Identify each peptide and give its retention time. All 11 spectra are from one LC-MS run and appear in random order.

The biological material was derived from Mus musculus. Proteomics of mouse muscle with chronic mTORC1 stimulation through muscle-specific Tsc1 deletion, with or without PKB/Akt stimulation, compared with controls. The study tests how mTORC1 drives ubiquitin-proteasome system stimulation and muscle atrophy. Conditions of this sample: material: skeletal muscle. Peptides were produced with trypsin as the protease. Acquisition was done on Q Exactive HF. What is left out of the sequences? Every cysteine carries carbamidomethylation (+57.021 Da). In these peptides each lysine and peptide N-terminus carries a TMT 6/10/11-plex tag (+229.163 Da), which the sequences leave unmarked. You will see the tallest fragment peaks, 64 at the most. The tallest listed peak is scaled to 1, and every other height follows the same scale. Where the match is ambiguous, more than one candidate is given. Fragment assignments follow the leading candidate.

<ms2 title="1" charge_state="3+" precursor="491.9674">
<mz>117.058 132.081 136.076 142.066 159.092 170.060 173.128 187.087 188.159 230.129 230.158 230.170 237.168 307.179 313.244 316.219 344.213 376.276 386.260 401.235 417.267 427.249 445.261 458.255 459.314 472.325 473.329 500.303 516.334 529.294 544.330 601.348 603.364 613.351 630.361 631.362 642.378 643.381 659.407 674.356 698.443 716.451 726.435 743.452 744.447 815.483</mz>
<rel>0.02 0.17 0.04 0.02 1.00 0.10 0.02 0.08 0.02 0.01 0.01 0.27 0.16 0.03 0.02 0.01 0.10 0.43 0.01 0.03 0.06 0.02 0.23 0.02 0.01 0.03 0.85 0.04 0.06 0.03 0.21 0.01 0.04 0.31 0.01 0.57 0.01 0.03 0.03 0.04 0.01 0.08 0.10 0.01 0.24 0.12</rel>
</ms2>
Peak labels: 376.276 (y(1)+); 473.329 (y(2)+); 237.168 (y(2)++); 659.407 (y(3)+); 344.213 (b(1)+); 445.261 (b(2)+); 544.330 (b(3)+); 631.362 (b(4)+); 744.447 (b(5)+); 815.483 (b(6)+); 642.378 (y(3)-NH3+); 427.249 (b(2)-H2O+); 613.351 (b(4)-H2O+); 726.435 (b(5)-H2O+); 316.219 (a(1)+); 417.267 (a(2)+); 516.334 (a(3)+); 603.364 (a(4)+); 716.451 (a(5)+); 159.092 (immonium W); 230.170 (cleaved tag)
Interpretation: NTVSLAWPK 99%
Retention time: 60.7 min

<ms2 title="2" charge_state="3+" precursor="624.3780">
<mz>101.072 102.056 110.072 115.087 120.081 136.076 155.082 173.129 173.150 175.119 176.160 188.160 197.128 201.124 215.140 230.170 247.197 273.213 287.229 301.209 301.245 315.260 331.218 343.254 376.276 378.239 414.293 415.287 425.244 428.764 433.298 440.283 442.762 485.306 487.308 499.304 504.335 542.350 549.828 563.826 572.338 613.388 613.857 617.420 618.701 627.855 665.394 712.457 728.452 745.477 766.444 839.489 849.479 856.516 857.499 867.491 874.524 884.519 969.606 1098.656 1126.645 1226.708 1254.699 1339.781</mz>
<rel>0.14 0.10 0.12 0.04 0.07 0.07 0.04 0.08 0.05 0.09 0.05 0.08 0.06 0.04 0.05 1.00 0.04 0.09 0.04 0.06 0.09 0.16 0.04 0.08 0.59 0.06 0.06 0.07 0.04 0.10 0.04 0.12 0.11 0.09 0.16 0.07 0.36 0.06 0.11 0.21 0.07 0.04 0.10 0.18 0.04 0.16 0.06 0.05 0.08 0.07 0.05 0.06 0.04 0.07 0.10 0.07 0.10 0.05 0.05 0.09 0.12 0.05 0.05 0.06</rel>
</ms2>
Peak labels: 376.276 (y(1)+); 504.335 (y(2)+); 617.420 (y(3)+); 745.477 (y(4)+); 874.524 (y(5)+); 301.209 (b(1)+); 884.519 (b(6)+); 442.762 (b(6)++); 499.304 (b(7)++); 1126.645 (b(8)+); 563.826 (b(8)++); 1254.699 (b(9)+); 627.855 (b(9)++); 487.308 (y(2)-NH3+); 728.452 (y(4)-NH3+); 856.516 (y(5)-H2O+); 857.499 (y(5)-NH3+); 485.306 (y(6)-H2O++); 440.283 (b(2)-NH3+); 665.394 (b(4)-NH3+); 766.444 (b(5)-NH3+); 867.491 (b(6)-NH3+); 273.213 (a(1)+); 1098.656 (a(8)+); 1226.708 (a(9)+); 618.701 (precursor-NH3+++); 197.128 (int. TL-H2O); 215.140 (int. TL); 101.072 (immonium Q); 102.056 (immonium E); 230.170 (cleaved tag)
Interpretation: ARPQTTLEQLQK 99%
Retention time: 41.0 min

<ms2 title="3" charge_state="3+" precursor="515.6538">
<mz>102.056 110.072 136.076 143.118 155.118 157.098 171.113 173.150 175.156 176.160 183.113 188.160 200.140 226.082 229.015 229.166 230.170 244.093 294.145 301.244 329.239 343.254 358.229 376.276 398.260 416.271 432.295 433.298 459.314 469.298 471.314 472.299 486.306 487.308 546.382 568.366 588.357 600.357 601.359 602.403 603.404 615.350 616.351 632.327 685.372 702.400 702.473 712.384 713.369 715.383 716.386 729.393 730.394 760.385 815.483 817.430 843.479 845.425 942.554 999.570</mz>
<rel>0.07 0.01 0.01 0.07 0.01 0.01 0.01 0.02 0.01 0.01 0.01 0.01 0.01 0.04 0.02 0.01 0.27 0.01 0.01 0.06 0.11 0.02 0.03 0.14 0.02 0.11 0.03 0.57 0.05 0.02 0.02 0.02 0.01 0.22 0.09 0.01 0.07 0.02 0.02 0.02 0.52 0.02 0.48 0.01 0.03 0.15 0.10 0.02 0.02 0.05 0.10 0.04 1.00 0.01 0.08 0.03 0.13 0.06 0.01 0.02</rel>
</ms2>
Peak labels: 376.276 (y(1)+); 433.298 (y(2)+); 546.382 (y(3)+); 603.404 (y(4)+); 702.473 (y(5)+); 329.239 (b(1)+); 416.271 (b(2)+); 487.308 (b(3)+); 616.351 (b(4)+); 730.394 (b(5)+); 843.479 (b(6)+); 942.554 (b(7)+); 999.570 (b(8)+); 398.260 (b(2)-H2O+); 469.298 (b(3)-H2O+); 712.384 (b(5)-H2O+); 713.369 (b(5)-NH3+); 301.244 (a(1)+); 459.314 (a(3)+); 588.357 (a(4)+); 702.400 (a(5)+); 815.483 (a(6)+); 143.118 (int. GI-CO); 157.098 (int. VG); 171.113 (int. GI); 226.082 (int. EN-H2O); 244.093 (int. EN); 102.056 (immonium E); 230.170 (cleaved tag)
Interpretation: VSAENIVGIGK 99%
Retention time: 60.4 min

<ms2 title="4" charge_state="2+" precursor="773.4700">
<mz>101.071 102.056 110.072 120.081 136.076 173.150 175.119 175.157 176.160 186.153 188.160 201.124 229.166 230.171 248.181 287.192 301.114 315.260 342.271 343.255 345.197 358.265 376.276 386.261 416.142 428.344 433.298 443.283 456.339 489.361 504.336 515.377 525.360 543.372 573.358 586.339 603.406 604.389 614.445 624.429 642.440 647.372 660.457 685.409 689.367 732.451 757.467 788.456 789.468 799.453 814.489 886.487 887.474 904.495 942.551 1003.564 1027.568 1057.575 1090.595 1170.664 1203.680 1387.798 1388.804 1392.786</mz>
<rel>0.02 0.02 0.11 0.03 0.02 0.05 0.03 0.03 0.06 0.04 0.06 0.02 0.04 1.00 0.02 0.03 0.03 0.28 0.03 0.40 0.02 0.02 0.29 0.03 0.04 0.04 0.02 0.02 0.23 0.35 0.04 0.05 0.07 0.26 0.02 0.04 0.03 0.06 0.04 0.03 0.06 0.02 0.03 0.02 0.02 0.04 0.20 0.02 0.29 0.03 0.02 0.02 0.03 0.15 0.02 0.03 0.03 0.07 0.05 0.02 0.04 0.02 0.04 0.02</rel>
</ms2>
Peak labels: 376.276 (y(1)+); 489.361 (y(2)+); 604.389 (y(3)+); 732.451 (y(4)+); 789.468 (y(5)+); 904.495 (y(6)+); 1003.564 (y(7)+); 1090.595 (y(8)+); 1203.680 (y(9)+); 343.255 (b(1)+); 456.339 (b(2)+); 543.372 (b(3)+); 642.440 (b(4)+); 757.467 (b(5)+); 814.489 (b(6)+); 942.551 (b(7)+); 1057.575 (b(8)+); 1170.664 (b(9)+); 358.265 (y(1)-H2O+); 886.487 (y(6)-H2O+); 887.474 (y(6)-NH3+); 525.360 (b(3)-H2O+); 624.429 (b(4)-H2O+); 315.260 (a(1)+); 428.344 (a(2)+); 515.377 (a(3)+); 614.445 (a(4)+); 201.124 (int. LS); 301.114 (int. N(deam)GQ); 416.142 (int. N(deam)GQD); 101.071 (immonium Q); 230.171 (cleaved tag)
Interpretation: ILSVN(deam)GQDLK 99%
Retention time: 60.4 min

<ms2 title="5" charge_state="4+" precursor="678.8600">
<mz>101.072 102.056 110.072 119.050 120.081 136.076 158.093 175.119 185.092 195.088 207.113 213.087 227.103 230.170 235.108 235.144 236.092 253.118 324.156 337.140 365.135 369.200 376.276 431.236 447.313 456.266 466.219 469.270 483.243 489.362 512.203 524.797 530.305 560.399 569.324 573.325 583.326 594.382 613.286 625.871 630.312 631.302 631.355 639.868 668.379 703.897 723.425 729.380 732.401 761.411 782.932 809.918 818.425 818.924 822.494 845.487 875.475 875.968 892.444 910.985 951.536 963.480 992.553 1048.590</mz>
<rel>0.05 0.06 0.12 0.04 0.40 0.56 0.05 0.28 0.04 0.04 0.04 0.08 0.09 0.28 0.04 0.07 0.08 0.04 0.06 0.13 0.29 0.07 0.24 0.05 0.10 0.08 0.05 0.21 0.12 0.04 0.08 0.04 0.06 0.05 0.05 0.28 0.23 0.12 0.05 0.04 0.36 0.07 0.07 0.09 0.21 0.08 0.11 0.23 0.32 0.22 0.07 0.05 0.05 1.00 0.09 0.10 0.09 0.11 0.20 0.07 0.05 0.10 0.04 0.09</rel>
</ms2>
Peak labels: 175.119 (y(1)+); 369.200 (y(3)+); 483.243 (y(4)+); 630.312 (y(5)+); 729.380 (y(6)+); 892.444 (y(7)+); 963.480 (y(8)+); 456.266 (b(2)+); 469.270 (b(6)++); 583.326 (b(8)++); 639.868 (b(9)++); 668.379 (b(10)++); 703.897 (b(11)++); 761.411 (b(12)++); 818.924 (b(13)++); 875.475 (b(14)++); 910.985 (b(15)++); 158.093 (y(1)-NH3+); 466.219 (y(4)-NH3+); 613.286 (y(5)-NH3+); 631.355 (b(9)-NH3++); 809.918 (b(13)-H2O++); 185.092 (int. PD-CO); 195.088 (int. GH); 207.113 (int. AY-CO); 213.087 (int. PD); 235.108 (int. AY); 102.056 (immonium E); 110.072 (immonium H); 120.081 (immonium F); 136.076 (immonium Y); 230.170 (cleaved tag)
Interpretation: PELRPDVELGADDLAYVFNGHR 99%
Retention time: 78.5 min

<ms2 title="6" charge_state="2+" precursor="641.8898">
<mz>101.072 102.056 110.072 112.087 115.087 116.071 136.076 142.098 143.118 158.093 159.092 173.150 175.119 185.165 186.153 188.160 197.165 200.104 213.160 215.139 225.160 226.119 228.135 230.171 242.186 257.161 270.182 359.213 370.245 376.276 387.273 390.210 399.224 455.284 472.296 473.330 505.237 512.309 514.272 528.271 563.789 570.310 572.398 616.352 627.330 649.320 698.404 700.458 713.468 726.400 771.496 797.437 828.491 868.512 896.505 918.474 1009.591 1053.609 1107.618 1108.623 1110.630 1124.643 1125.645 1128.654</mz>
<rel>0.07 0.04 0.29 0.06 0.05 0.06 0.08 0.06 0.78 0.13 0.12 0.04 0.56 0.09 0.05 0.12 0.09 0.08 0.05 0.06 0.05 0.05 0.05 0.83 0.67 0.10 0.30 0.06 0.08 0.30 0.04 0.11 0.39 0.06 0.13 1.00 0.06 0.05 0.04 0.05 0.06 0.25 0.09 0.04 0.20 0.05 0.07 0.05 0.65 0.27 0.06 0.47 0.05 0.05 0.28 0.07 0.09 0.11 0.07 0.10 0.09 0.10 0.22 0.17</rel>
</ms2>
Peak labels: 175.119 (y(1)+); 387.273 (y(3)+); 713.468 (y(7)+); 828.491 (y(8)+); 455.284 (b(2)+); 570.310 (b(3)+); 627.330 (b(4)+); 726.400 (b(5)+); 797.437 (b(6)+); 896.505 (b(7)+); 1009.591 (b(8)+); 158.093 (y(1)-NH3+); 257.161 (y(2)-NH3+); 370.245 (y(3)-NH3+); 698.404 (a(5)+); 868.512 (a(7)+); 228.135 (int. GVA); 270.182 (int. VAV); 101.072 (immonium Q); 112.087 (immonium R-NH3); 230.171 (cleaved tag)
Interpretation: PQDGVAVLVR 99%
Retention time: 50.6 min

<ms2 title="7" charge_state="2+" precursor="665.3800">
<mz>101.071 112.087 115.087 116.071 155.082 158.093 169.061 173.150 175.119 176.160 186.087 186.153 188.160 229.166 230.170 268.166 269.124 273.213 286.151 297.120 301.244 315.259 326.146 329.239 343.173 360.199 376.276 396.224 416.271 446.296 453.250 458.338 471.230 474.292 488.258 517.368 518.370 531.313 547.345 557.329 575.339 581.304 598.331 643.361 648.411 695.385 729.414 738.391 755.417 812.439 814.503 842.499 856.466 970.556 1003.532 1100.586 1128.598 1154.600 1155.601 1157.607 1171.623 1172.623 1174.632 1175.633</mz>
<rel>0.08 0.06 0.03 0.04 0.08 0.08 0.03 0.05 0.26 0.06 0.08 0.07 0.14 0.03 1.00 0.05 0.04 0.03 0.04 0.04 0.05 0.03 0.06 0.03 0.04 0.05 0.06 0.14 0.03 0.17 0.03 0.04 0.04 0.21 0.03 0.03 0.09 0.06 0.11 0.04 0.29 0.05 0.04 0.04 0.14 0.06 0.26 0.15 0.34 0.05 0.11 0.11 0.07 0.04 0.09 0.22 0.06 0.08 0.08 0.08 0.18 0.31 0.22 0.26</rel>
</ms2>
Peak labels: 175.119 (y(1)+); 360.199 (y(3)+); 488.258 (y(4)+); 755.417 (y(7)+); 856.466 (y(8)+); 1003.532 (y(9)+); 474.292 (b(2)+); 575.339 (b(3)+); 729.414 (b(5)+); 842.499 (b(6)+); 970.556 (b(7)+); 158.093 (y(1)-NH3+); 286.151 (y(2)-NH3+); 343.173 (y(3)-NH3+); 471.230 (y(4)-NH3+); 738.391 (y(7)-NH3+); 557.329 (b(3)-H2O+); 446.296 (a(2)+); 547.345 (a(3)+); 814.503 (a(6)+); 268.166 (int. PGL); 396.224 (int. PGLQ); 581.304 (int. PGLQGQ); 101.071 (immonium Q); 112.087 (immonium R-NH3); 230.170 (cleaved tag)
Interpretation: PFTPGLQGQR 99%
Retention time: 41.1 min

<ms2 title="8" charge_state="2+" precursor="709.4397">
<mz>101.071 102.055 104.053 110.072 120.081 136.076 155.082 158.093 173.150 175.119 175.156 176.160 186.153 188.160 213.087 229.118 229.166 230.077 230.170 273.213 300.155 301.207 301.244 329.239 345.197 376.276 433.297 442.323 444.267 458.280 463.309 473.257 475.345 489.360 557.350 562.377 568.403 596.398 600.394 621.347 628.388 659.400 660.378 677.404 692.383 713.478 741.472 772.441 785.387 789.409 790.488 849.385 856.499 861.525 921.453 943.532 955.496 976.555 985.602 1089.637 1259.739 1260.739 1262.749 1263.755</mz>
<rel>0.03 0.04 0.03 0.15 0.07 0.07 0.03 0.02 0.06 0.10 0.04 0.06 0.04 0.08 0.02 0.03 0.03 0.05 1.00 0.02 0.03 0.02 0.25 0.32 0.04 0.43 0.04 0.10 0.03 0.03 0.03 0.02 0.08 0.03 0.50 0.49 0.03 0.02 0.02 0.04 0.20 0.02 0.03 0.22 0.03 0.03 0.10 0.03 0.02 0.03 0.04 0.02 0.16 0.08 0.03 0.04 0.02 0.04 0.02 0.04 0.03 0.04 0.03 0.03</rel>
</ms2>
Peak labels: 376.276 (y(1)+); 475.345 (y(2)+); 562.377 (y(3)+); 677.404 (y(4)+); 790.488 (y(5)+); 861.525 (y(6)+); 976.555 (y(7)+); 1089.637 (y(8)+); 329.239 (b(1)+); 442.323 (b(2)+); 557.350 (b(3)+); 628.388 (b(4)+); 741.472 (b(5)+); 856.499 (b(6)+); 943.532 (b(7)+); 659.400 (y(4)-H2O+); 660.378 (y(4)-NH3+); 301.244 (a(1)+); 600.394 (a(4)+); 713.478 (a(5)+); 229.118 (int. LD); 300.155 (int. LDA); 230.170 (cleaved tag)
Interpretation: VLDALN(deam)SVK 99%
Retention time: 63.0 min

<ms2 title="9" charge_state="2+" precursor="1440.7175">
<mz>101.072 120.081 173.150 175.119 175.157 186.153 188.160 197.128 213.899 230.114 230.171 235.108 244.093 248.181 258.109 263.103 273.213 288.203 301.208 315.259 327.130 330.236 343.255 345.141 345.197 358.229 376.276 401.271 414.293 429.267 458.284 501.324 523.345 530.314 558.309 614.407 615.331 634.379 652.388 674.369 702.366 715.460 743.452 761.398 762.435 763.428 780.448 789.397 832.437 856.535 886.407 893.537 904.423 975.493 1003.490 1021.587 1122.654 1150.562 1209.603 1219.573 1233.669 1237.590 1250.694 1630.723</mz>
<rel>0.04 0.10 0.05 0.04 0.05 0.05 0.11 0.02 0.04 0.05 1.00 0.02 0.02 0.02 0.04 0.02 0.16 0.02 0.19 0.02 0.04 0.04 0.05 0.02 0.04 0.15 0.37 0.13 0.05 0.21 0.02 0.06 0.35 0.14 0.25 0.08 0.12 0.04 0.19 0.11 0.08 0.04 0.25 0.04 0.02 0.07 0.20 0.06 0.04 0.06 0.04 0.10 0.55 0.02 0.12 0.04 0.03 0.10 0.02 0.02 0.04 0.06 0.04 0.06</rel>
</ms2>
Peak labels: 376.276 (y(1)+); 523.345 (y(2)+); 652.388 (y(3)+); 780.448 (y(4)+); 893.537 (y(5)+); 1021.587 (y(6)+); 1250.694 (y(8)+); 301.208 (b(1)+); 358.229 (b(2)+); 429.267 (b(3)+); 558.309 (b(4)+); 615.331 (b(5)+); 702.366 (b(6)+); 789.397 (b(7)+); 904.423 (b(8)+); 1003.490 (b(9)+); 1150.562 (b(10)+); 1237.590 (b(11)+); 1630.723 (b(14)+); 634.379 (y(3)-H2O+); 762.435 (y(4)-H2O+); 1233.669 (y(8)-NH3+); 886.407 (b(8)-H2O+); 1219.573 (b(11)-H2O+); 273.213 (a(1)+); 330.236 (a(2)+); 401.271 (a(3)+); 530.314 (a(4)+); 674.369 (a(6)+); 761.398 (a(7)+); 975.493 (a(9)+); 1209.603 (a(11)+); 230.114 (int. QT); 235.108 (int. FS); 244.093 (int. DQ); 258.109 (int. QE); 263.103 (int. FD); 327.130 (int. DQT-H2O); 345.141 (int. DQT); 101.072 (immonium Q); 120.081 (immonium F); 230.171 (cleaved tag)
Interpretation: AGAEGSSN(deam)VFSMFDQTQIQEFK 99%
Retention time: 86.7 min

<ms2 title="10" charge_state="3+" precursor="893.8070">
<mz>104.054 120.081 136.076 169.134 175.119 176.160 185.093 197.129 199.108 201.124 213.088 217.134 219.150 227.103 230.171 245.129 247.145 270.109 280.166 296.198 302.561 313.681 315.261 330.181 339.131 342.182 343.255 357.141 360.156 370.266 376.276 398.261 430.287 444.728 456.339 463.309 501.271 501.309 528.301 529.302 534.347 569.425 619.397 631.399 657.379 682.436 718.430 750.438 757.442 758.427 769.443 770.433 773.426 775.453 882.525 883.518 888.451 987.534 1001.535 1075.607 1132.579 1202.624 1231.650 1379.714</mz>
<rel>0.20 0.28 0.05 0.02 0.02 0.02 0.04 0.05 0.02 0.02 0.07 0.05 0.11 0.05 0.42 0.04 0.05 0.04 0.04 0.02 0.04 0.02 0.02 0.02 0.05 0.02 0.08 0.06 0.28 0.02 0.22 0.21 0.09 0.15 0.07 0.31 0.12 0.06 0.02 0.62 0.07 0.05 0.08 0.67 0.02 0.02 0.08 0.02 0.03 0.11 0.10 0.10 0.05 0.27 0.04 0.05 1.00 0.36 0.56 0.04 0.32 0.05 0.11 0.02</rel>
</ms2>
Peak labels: 376.276 (y(1)+); 463.309 (y(2)+); 534.347 (y(3)+); 631.399 (y(4)+); 718.430 (y(5)+); 775.453 (y(6)+); 987.534 (y(8)+); 1202.624 (y(10)+); 398.261 (b(2)+); 529.302 (b(3)+); 773.426 (b(5)+); 888.451 (b(6)+); 1001.535 (b(7)+); 1132.579 (b(8)+); 1231.650 (b(9)+); 757.442 (y(6)-H2O+); 758.427 (y(6)-NH3+); 370.266 (a(2)+); 501.309 (a(3)+); 185.093 (int. SP); 201.124 (int. VT); 213.088 (int. PD); 217.134 (int. PF-CO); 219.150 (int. VF-CO); 245.129 (int. PF); 247.145 (int. VF); 270.109 (int. PDG); 357.141 (int. PDGS); 360.156 (int. PFD); 104.054 (immonium M); 120.081 (immonium F); 230.171 (cleaved tag)
Interpretation: PAMPFDLMVFVTNPDGSPASK 99%
Retention time: 96.0 min

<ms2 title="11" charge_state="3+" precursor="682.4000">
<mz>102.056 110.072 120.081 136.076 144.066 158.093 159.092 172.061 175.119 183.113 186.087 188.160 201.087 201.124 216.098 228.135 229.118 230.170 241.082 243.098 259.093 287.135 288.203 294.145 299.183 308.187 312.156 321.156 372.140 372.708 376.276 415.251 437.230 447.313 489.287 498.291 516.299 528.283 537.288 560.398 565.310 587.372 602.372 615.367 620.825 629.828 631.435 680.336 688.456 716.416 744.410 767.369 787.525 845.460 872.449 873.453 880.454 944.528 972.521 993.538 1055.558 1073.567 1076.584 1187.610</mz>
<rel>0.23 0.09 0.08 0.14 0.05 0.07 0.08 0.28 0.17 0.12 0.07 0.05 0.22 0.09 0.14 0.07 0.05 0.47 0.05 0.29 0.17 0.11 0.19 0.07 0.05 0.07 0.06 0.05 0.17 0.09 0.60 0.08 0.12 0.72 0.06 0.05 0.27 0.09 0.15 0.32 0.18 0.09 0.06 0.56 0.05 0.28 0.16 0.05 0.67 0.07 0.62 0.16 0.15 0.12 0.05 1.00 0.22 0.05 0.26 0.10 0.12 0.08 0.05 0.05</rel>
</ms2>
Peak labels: 376.276 (y(1)+); 447.313 (y(2)+); 560.398 (y(3)+); 631.435 (y(4)+); 688.456 (y(5)+); 787.525 (y(6)+); 415.251 (b(2)+); 516.299 (b(3)+); 615.367 (b(4)+); 744.410 (b(5)+); 873.453 (b(6)+); 972.521 (b(7)+); 1073.567 (b(8)+); 1187.610 (b(9)+); 498.291 (b(3)-H2O+); 1055.558 (b(8)-H2O+); 587.372 (a(4)+); 716.416 (a(5)+); 845.460 (a(6)+); 944.528 (a(7)+); 158.093 (int. NA-CO); 183.113 (int. TV-H2O); 186.087 (int. NA); 201.124 (int. TV); 216.098 (int. TN); 228.135 (int. AVG); 229.118 (int. VE); 241.082 (int. EQ(deam)-H2O); 259.093 (int. EQ(deam)); 287.135 (int. TNA); 102.056 (immonium E); 230.170 (cleaved tag)
Interpretation: GQTVEQ(deam)VTNAVGALAK 90%
Retention time: 75.0 min